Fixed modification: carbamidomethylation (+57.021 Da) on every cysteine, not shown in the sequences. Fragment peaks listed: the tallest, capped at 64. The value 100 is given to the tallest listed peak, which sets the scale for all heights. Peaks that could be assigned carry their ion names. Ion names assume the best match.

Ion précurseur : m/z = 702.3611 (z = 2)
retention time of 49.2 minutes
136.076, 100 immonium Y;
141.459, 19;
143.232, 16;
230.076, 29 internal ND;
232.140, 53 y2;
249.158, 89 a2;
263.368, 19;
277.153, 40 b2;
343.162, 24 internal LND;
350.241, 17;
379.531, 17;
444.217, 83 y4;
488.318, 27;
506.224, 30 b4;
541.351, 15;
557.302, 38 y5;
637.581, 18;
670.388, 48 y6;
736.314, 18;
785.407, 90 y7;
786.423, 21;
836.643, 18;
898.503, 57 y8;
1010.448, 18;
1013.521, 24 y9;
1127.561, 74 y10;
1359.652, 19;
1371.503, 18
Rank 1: YLNDLDILPDGR
How sure: near certain
Also possible: none found
Precursor error: -1.1 ppm
Share of listed intensity explained: 75%
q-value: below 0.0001
Source protein: Strictosidine synthase conserved region domain-containing protein (CELE_T12G3.4, Q22437)
Position in protein: 222-233
Taxon: Caenorhabditis elegans
Neutral mass: 1402.708 Da
Order not fixed by the main ion series: Y1-L2, P9-D10, G11-R12

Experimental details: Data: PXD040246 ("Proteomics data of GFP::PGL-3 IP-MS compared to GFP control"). This sample is of Caenorhabditis elegans origin. The sample: material: embryos; treatment: heat stress (26 °C); extract: GFP-Trap immunoprecipitation. Enzyme: trypsin. Instrument: Orbitrap Exploris 480, HCD.